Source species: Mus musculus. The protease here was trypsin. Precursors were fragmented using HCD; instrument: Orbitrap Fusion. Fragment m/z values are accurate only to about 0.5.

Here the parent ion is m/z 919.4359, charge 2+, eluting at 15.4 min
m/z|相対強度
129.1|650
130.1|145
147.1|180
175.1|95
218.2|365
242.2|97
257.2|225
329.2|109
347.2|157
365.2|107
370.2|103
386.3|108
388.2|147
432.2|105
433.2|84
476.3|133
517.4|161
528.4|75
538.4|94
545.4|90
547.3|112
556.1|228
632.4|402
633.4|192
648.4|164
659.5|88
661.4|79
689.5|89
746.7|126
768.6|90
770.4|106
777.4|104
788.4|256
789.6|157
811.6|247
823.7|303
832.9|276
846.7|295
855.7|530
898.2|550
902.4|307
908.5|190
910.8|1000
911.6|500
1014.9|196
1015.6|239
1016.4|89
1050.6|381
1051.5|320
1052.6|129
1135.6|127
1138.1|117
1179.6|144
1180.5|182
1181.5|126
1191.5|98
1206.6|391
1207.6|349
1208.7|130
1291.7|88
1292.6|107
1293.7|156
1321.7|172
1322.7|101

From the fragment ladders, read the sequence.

In neutral form, the 2+ precursor at m/z 919.4359 has a mass of 1836.857 Da.

y series, read from the C-terminus, beginning at water plus a proton (19.018):
y1 147.1: +128.1 = K/Q
y2 218.2: +71.1 = A
y3 347.2: +129.0 = E
y4 476.3: +129.1 = E
y5 547.3: +71.0 = A
y6 648.4: +101.1 = T
y7 777.4: +129.0 = E
y? 1050.6: +273.2 = a gap consistent with S + W
y? 1206.6: +156.0 = a gap consistent with R, or G + V
y? 1321.7: +115.1 = D
MH+ minus the last y ion: 516.2 = a gap, left open

Start at 1.007 (a proton) and follow the b series from the N-terminus:
b2 257.2: +256.2 = perhaps K/Q + K/Q
b3 388.2: +131.0 = M
b4 517.4: +129.2 = E
b5 632.4: +115.0 = D
b6 689.5: +57.1 = G
b7 788.4: +98.9 = V
b? 1291.7: +503.3 = a gap, left open

Combined: [256.2 Da]MEDGV[273.2 Da]ETAEEA(K/Q). These steps give only the mass of each gap.

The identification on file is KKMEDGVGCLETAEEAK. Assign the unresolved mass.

256.2 = KK (calculated 256.190)
273.2 = GCL (calculated 273.115)
Its calculated mass is 1836.860 Da, and the precursor gives 1836.857.

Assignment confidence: 99%
What each peak is: 147.1 y1, 218.2 y2, 347.2 y3, 476.3 y4, 547.3 y5, 648.4 y6, 777.4 y7, 1050.6 y10, 1206.6 y12, 1321.7 y13, 855.7 y16++, 257.2 b2, 388.2 b3, 517.4 b4, 632.4 b5, 689.5 b6, 788.4 b7, 1291.7 b12, 129.1 y1-H2O, 370.2 b3-H2O, 770.4 b7-H2O, 910.8 precursor-H2O++, 633.4 b5 iso1, 789.6 b7 iso1, 1051.5 y10 iso1, 1207.6 y12 iso1, 1322.7 y13 iso1